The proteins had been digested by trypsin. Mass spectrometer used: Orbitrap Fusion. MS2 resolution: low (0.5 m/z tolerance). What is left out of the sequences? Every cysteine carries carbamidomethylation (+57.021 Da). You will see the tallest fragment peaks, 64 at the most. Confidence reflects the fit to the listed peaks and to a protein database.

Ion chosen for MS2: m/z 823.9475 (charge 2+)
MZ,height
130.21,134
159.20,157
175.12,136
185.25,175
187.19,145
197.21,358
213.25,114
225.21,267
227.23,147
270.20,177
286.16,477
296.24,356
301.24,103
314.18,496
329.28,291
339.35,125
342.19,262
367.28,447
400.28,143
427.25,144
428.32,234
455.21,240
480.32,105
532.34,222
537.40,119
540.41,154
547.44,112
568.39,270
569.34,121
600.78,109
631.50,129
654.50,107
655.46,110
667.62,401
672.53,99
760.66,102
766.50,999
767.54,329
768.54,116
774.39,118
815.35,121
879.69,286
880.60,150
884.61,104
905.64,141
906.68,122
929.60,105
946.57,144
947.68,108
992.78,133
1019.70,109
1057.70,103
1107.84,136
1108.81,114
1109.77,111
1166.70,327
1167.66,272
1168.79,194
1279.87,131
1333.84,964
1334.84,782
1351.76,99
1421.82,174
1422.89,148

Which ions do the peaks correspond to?
immonium W at 159.20, y(1)+ at 175.12, a(2)+ at 286.16, b(2)-H2O+ at 296.24, b(2)+ at 314.18, y(4)+ at 428.32, b(4)+ at 540.41, b(5)+ at 655.46, y(12)++ at 667.62, y(13)++ at 760.66, y(7)+ at 766.50, y(7)+ iso1 at 767.54, y(8)+ at 879.69, y(8)+ iso1 at 880.60, y(9)+ at 992.78, y(10)+ at 1107.84, y(10)+ iso1 at 1108.81, y(12)+ at 1333.84, y(12)+ iso1 at 1334.84

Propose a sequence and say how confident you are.
(+26)-TWPEDILPLQPVGR
Match probability: 0.85
Lower-ranked matches: other - 0.15